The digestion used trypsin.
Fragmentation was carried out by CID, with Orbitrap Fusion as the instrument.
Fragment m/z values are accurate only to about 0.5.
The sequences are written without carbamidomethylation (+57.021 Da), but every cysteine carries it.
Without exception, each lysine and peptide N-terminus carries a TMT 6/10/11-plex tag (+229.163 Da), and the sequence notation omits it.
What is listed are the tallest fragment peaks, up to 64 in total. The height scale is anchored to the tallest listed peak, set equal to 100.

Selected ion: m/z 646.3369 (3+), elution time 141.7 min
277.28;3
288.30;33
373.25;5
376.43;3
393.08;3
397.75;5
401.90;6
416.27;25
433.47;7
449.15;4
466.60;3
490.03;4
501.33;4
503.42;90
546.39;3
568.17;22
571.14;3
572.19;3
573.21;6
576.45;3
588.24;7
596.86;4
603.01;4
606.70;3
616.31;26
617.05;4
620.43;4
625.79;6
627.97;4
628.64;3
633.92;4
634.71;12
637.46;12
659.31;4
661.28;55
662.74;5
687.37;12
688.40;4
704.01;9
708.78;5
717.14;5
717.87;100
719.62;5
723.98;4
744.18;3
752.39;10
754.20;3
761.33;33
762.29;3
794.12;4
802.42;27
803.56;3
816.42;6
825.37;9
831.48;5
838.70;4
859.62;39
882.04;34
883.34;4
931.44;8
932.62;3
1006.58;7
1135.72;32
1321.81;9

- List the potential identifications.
  GVDSVGDFEWISQLR
Posterior probability: 0.99

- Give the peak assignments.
  288.30	y(2)
401.90	y(6)^2
416.27	y(3)
501.33	b(3)
503.42	y(4)
568.17	b(9)^2
616.31	y(5)
625.79	y(10)^2
661.28	b(10)^2
687.37	b(5)
688.40	b(5) 13C
717.87	b(11)^2
752.39	b(12)-18^2
761.33	b(12)^2
802.42	y(6)
803.56	y(6) 13C
825.37	b(13)^2
859.62	b(7)
882.04	b(14)^2
931.44	y(7)
932.62	y(7) 13C
1006.58	b(8)
1135.72	b(9)
1321.81	b(10)

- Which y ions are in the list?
  y2, y3, y4, y5, y6, y7 and y10.

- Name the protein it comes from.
  Dynein heavy chain 1 (PAPYR_1981, A0ABQ8UXC6), residues 1631 to 1645.

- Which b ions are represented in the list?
  b3, b5, b7, b8, b9, b10, b11, b12, b13 and b14.

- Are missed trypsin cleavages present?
  It has none.